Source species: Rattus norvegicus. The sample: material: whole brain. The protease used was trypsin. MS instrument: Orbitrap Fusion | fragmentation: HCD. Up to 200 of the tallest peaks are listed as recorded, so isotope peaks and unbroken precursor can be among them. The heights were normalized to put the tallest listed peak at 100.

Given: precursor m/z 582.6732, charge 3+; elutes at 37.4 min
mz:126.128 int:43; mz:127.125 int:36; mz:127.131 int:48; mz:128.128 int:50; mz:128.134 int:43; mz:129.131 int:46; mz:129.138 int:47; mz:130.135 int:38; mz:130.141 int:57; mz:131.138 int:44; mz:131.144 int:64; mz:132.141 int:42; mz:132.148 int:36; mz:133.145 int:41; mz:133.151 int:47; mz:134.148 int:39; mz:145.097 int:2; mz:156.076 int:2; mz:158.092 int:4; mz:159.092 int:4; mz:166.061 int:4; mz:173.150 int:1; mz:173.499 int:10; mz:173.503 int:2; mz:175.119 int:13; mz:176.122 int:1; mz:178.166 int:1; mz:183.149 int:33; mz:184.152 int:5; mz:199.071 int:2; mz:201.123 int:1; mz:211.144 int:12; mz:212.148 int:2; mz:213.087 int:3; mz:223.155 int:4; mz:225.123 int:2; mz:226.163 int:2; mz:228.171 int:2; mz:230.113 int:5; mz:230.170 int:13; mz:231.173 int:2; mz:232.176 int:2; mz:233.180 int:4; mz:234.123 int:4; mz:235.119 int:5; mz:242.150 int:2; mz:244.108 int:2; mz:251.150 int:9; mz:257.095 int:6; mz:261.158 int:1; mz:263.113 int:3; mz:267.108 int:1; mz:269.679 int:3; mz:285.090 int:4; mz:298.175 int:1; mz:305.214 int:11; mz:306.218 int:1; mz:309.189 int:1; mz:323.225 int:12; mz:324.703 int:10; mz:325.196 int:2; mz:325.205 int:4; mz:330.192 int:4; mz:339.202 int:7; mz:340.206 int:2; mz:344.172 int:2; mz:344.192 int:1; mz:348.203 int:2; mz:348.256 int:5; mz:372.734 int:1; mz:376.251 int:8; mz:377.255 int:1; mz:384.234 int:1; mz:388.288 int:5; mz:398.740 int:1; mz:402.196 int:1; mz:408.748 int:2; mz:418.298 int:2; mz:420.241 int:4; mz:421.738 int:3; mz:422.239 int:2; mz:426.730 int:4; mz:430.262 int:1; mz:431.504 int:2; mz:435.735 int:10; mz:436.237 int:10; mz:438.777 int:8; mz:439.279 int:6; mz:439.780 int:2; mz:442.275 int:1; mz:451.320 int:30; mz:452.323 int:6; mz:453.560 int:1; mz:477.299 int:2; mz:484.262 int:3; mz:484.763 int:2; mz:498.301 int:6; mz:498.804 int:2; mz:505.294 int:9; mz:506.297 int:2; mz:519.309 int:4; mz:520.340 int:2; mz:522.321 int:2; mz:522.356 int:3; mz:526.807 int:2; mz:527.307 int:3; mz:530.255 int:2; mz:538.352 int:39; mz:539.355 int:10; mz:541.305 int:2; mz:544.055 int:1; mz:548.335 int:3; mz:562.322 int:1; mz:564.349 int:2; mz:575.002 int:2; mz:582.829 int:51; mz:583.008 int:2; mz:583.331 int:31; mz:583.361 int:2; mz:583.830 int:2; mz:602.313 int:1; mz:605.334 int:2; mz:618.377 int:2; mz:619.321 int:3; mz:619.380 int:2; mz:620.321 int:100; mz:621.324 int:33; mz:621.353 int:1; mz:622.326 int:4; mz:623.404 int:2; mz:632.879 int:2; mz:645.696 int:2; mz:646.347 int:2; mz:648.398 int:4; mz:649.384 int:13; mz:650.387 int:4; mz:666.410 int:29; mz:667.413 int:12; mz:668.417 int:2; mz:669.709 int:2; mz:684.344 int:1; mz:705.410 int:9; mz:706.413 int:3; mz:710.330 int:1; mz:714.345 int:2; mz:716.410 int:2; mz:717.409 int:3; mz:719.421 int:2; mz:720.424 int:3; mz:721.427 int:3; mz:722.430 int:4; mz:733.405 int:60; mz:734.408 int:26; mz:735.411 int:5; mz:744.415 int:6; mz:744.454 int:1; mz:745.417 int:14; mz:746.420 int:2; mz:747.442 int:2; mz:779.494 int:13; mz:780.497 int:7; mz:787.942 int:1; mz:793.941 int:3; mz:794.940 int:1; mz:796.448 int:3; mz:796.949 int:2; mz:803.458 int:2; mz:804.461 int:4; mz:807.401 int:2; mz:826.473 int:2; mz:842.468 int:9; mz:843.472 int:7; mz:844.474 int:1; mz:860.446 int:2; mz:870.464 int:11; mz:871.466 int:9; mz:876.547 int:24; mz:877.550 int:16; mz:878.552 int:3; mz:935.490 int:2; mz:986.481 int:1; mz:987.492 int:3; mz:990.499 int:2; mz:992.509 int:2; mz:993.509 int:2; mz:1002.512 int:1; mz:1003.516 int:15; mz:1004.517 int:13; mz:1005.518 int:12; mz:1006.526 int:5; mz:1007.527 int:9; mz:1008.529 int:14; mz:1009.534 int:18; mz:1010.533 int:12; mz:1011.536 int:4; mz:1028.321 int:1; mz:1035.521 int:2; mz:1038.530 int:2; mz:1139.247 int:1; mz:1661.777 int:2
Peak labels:
ion	m/z
y1	451.320
y1++	226.163
y2	538.352
y2++	269.679
y3	666.410
y4	779.494
y5	876.547
y5++	438.777
b1	376.251
b2	505.294
b3	620.321
b4	733.405
b5	870.464
b5++	435.735
b6++	484.262
y2-H2O	520.340
y3-H2O	648.398
y3-NH3	649.384
y3-H2O++	324.703
y3-NH3++	325.196
y5-NH3++	430.262
y6-H2O++	498.301
b3-H2O	602.313
b5-H2O++	426.730
a1	348.256
a2	477.299
a4	705.410
a5	842.468
PL-CO internal	183.149
PL internal	211.144
LH-CO internal	223.155
HP internal	235.119
LQ internal	242.150
LH internal	251.150
PLQ internal	339.202
LHP internal	348.203
cleaved tag	305.214
tag reporter	126.128
tag reporter	127.125
tag reporter	127.131
tag reporter	128.128
tag reporter	128.134
tag reporter	129.131
tag reporter	129.138
tag reporter	130.135
tag reporter	130.141
tag reporter	131.138
tag reporter	131.144
tag reporter	132.141
tag reporter	132.148
tag reporter	133.145
tag reporter	133.151
tag reporter	134.148
PL-CO internal 13C	184.152
PL internal 13C	212.148
cleaved tag 13C	306.218
y3-H2O++ 13C	325.205
PLQ internal 13C	340.206
b1 13C	377.255
b5++ 13C	436.237
y5++ 13C	439.279
y5++ 13C2	439.780
y1 13C	452.323
b6++ 13C	484.763
y6-H2O++ 13C	498.804
b2 13C	506.297
y2 13C	539.355
b3 13C	621.324
b3 13C2	622.326
y3-NH3 13C	650.387
y3 13C	667.413
y3 13C2	668.417
a4 13C	706.413
b4 13C	734.408
b4 13C2	735.411
y4 13C	780.497
a5 13C	843.472
a5 13C2	844.474
b5 13C	871.466
y5 13C	877.550
y5 13C2	878.552
Top candidate: (tmtpro)-AEDLHPLQSK(tmtpro)
How sure: very high
PTMs: a TMTpro tag on the N-terminus and a TMTpro tag on K10
Molecular formula: C65[13C]14H130N16[15N]4O23
Precursor mass error: +0.5 ppm
Share of listed intensity explained: 75%
Bonds covered: 9 of 9
Measured neutral mass: 1744.998 Da
Residues the ladder does not order: none